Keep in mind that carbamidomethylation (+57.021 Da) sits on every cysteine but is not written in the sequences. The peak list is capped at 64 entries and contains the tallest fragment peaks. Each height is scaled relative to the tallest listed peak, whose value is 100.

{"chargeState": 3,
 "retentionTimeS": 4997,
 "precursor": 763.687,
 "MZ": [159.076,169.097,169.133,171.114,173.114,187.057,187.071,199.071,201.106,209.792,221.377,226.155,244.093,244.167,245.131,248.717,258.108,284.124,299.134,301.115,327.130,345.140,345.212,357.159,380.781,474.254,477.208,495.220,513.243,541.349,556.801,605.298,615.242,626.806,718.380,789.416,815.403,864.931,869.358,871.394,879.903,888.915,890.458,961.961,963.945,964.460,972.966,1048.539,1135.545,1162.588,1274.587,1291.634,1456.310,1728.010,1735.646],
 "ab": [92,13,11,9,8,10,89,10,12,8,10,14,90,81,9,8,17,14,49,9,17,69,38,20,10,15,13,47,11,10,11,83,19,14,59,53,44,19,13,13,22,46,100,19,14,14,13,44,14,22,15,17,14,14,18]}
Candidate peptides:
* DAGTPAPMQEENGTTAIMETPK (confident)
Mods: none; Molecular formula: C94H153N25O37S2; Calculated mass: 2288.0301 Da; Backbone bonds with an ion: 14 of 21
Labelled peaks: 890.46 (y8) | 159.08 (a2) | 244.09 (b3) | 187.07 (b2) | 605.30 (y5) | 244.17 (y2) | 345.14 (b4) | 718.38 (y6) | 789.42 (y7) | 495.22 (b6-H2O) | 888.92 (y16^2) | 1048.54 (y10) | 345.21 (y3) | 1162.59 (y11) | 879.90 (y16-H2O^2) | 357.16 (int. PMQ) | 615.24 (int. PMQEE) | 327.13 (b4-H2O) | 258.11 (int. QE) | 1291.63 (y12) | 1274.59 (y12-NH3) | 474.25 (y4) | 226.16 (y2-H2O) | 963.95 (y18-H2O^2) | 964.46 (y18-NH3^2) | 972.97 (y18^2) | 169.10 (int. PA) | 245.13 (int. IM) | 301.12 (int. ENG) | 173.11 (y3^2)

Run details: The sample originates from Mus musculus. Experimental condition: strain: LLCsr; tumor type: lung cancer; extract: membrane-enriched fraction. Protease used: trypsin. Measured on Q Exactive (HCD).